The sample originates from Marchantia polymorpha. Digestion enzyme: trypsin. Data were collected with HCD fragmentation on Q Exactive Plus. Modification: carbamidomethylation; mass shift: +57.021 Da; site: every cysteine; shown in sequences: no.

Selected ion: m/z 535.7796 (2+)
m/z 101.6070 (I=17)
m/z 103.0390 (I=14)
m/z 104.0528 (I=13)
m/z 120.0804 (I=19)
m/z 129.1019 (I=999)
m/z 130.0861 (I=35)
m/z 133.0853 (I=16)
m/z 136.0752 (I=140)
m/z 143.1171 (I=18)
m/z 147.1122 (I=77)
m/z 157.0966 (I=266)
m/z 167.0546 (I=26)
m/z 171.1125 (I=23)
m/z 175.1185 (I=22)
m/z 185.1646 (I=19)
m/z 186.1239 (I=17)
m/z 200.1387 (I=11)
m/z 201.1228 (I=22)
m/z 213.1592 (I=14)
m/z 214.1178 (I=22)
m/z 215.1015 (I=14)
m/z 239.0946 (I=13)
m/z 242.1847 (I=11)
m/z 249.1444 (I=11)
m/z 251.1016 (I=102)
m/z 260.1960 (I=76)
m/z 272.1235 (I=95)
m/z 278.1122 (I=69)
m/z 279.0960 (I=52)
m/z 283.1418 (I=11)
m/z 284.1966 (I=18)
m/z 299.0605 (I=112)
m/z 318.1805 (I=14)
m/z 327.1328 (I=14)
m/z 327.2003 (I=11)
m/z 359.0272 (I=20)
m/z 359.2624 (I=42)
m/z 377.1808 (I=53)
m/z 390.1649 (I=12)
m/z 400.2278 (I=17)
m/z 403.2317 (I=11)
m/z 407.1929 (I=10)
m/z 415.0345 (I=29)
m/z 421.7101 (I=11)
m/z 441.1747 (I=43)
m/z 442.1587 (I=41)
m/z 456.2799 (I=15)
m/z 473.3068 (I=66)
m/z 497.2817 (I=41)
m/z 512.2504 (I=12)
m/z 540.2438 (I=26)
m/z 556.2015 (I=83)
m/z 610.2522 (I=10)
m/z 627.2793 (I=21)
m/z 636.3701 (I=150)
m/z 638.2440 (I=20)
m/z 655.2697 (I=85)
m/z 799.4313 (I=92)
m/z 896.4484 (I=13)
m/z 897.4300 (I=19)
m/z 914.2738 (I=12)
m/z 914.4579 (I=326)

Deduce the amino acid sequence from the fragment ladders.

The precursor at m/z 535.7796 with charge 2+ has a neutral mass of 1069.545 Da.

From a start of water plus a proton (19.018), the y ions read from the C-terminal end:
y1 147.1122: +128.0944 = K
y2 260.1960: +113.0838 = L/I
y3 359.2624: +99.0664 = V
y4 473.3068: +114.0444 = N
y5 636.3701: +163.0633 = Y
y6 799.4313: +163.0612 = Y
y7 914.4579: +115.0266 = D
From the last y ion to the intact peptide (MH+): 156.09 = a gap that fits R, or G + V (order open)

b series from the N-terminal end, starting value H+ (1.007):
b(n) 157.0966: +156.0893 = a gap that fits R, or G + V (order open)
b(n) 272.1235: +115.0269 = D

Combined: [gap 156.0893]DYYNVLK. These steps give only the mass of each gap. L is written for L/I.

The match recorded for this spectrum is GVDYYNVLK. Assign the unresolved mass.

GV accounts for the 156.0893 gap (calc. 156.090).
Total: 1069.544 Da calculated, 1069.545 Da from the precursor.

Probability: 0.99
Peak annotations:
* 129.1019 = a2
* 914.4579 = y7
* 157.0966 = b2
* 636.3701 = y5
* 136.0752 = imm. Y
* 251.1016 = internal-DY-CO
* 272.1235 = b3
* 799.4313 = y6
* 556.2015 = internal-DYYN
* 147.1122 = y1
* 260.1960 = y2
* 278.1122 = internal-YN
* 473.3068 = y4
* 377.1808 = internal-YNV
* 279.0960 = internal-DY
* 441.1747 = internal-YYN
* 359.2624 = y3
* 442.1587 = internal-DYY
* 130.0861 = y1-NH3
* 540.2438 = internal-YYNV
* 214.1178 = internal-NV
* 185.1646 = internal-VL-CO
* 897.4300 = y7-NH3
* 186.1239 = internal-NV-CO
* 456.2799 = y4-NH3
* 327.1328 = internal-YY
* 215.1015 = internal-VD
* 213.1592 = internal-VL
* 896.4484 = y7-H2O
* 327.2003 = internal-NVL
* 242.1847 = y2-H2O